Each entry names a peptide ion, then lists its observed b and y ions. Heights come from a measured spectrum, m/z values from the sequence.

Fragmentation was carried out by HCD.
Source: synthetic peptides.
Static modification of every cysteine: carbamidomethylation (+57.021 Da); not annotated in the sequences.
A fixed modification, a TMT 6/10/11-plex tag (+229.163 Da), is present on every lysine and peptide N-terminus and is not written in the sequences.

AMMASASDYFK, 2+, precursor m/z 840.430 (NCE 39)
301.207 100 b1
376.276 73 y1
432.248 99 b2
523.344 38 y2
563.288 68 b3
634.325 43 b4
686.407 73 y3
721.357 34 b5
792.395 15 b6
801.434 12 y4
879.427 8 b7
888.466 19 y5
959.504 11 y6
994.453 58 b8
1046.536 18 y7
1117.573 16 y8
1157.517 13 b9
1248.613 11 y9
1304.585 7 b10
1379.654 9 y10

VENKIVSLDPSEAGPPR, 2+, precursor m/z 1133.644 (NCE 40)
175.119 4 y1
272.172 2 y2
329.239 7 b1
369.224 6 y3
426.246 6 y4
458.281 8 b2
497.283 22 y5
572.324 5 b3
626.326 1 y6
728.942 9 b9 2+
810.410 100 y8
929.582 10 b4
1042.666 6 b5
1125.553 1 y11
1141.734 3 b6
1224.622 1 y12
1228.767 2 b7
1456.878 3 b9

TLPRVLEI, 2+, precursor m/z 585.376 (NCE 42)
132.102 11 y1
261.145 9 y2
331.218 40 b1
349.232 58 b4 2+
398.766 8 b5 2+
444.302 100 b2
455.308 14 b6 2+
519.829 21 b7 2+
629.398 2 y5
697.456 1 b4
726.451 29 y6
839.535 12 y7

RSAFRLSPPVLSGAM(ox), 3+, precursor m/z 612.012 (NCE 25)
166.053 100 y1
237.090 27 y2
294.112 23 y3
381.144 31 y4
424.259 2 b5 2+
494.228 9 y5
524.317 7 b7 2+
621.369 1 b9 2+
670.904 27 b10 2+
727.446 62 b11 2+
770.962 39 b12 2+
787.402 2 y8
799.472 41 b13 2+
834.991 91 b14 2+